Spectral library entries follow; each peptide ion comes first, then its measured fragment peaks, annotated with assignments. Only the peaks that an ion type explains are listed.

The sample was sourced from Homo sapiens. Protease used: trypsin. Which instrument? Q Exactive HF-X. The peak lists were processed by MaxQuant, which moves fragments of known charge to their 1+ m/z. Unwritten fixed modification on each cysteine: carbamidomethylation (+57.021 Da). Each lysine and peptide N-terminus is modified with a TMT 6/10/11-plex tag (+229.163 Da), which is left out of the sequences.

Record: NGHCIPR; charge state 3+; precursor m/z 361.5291
  110.071/100 (H immonium)
  112.087/6 (R-NH3 immonium)
  133.043/24 (C(cam) immonium)
  175.119/64 (y1)
  230.171/36 (intact tag)
  255.146/30 (y2-NH3)
  269.651/9 (b3^2+)
  272.172/42 (y2)
  316.219/9 (a1)
  344.214/27 (b1)
  373.241/14 (a2)
  385.256/12 (y3)
  401.235/65 (b2)
  510.300/81 (a3)
  538.295/15 (b3)
  545.289/36 (y4)
Est. probability: 95%

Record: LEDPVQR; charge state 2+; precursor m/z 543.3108
  101.071/5 (Q immonium)
  102.055/2 (E immonium)
  112.087/4 (R-NH3 immonium)
  158.092/6 (y1-NH3)
  175.119/34 (y1)
  230.170/63 (intact tag)
  286.151/11 (y2-NH3)
  303.178/3 (y2)
  315.259/6 (a1)
  325.187/5 (internal PVQ)
  444.302/2 (a2)
  472.297/11 (b2)
  482.272/8 (y4-NH3)
  499.299/100 (y4)
  587.324/69 (b3)
  684.377/9 (b4)
  755.450/4 (a5)
  783.444/6 (b5)
  1085.613/34 (precursor)
Est. probability: 95%

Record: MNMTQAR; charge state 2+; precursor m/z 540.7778
  101.071/5 (Q immonium)
  104.053/4 (M immonium)
  112.087/6 (R-NH3 immonium)
  158.093/13 (y1-NH3)
  175.119/37 (y1)
  229.130/4 (y2-NH3)
  230.170/64 (intact tag)
  333.216/3 (a1)
  361.211/6 (b1)
  374.214/3 (y3)
  475.254/15 (b2)
  578.299/5 (a3)
  606.296/16 (b3)
  689.331/4 (b4-H2O)
  707.341/9 (b4)
  720.346/9 (y6)
  807.404/3 (a5)
  835.402/7 (b5)
  1080.549/100 (precursor)
Est. probability: 98%

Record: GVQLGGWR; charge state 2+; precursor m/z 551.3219
  112.087/7 (R-NH3 immonium)
  158.092/15 (y1-NH3)
  159.092/12 (W immonium)
  175.119/100 (y1)
  230.170/44 (intact tag)
  259.196/6 (a1)
  287.194/18 (b1)
  486.324/13 (a3)
  514.319/60 (b3)
  627.403/6 (b4)
  741.445/10 (b6)
  1101.637/44 (precursor)
Est. probability: 98%

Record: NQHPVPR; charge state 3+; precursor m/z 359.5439
  101.071/2 (Q immonium)
  110.071/100 (H immonium)
  112.087/2 (R-NH3 immonium)
  136.590/1 (y2^2+)
  158.093/5 (y1-NH3)
  169.134/24 (internal PV-CO)
  175.119/27 (y1)
  197.129/7 (internal PV)
  230.171/10 (intact tag)
  234.651/5 (y4^2+)
  254.162/4 (y2-H2O)
  255.146/32 (y2-NH3)
  272.172/53 (y2)
  305.172/2 (b3^2+)
  316.219/5 (a1)
  344.214/35 (b1)
  371.241/11 (y3)
  444.278/26 (a2)
  468.294/66 (y4)
  472.273/61 (b2)
  581.340/7 (a3)
  609.330/4 (b3)
Est. probability: 98%

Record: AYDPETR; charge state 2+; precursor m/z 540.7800
  102.055/1 (E immonium)
  112.087/3 (R-NH3 immonium)
  158.092/8 (y1-NH3)
  175.119/24 (y1)
  199.108/4 (internal PE-CO)
  227.103/7 (internal PE)
  230.170/13 (intact tag)
  258.156/2 (y2-H2O)
  259.140/10 (y2-NH3)
  273.212/6 (a1)
  276.167/64 (y2)
  301.207/13 (b1)
  328.150/3 (internal PET)
  405.209/1 (y3)
  436.276/4 (a2)
  464.271/12 (b2)
  484.251/3 (y4-H2O)
  485.235/11 (y4-NH3)
  502.262/100 (y4)
  579.298/84 (b3)
  600.264/1 (y5-NH3)
  676.351/2 (b4)
  777.399/7 (a5)
  780.352/1 (y6)
  805.394/10 (b5)
Est. probability: 99%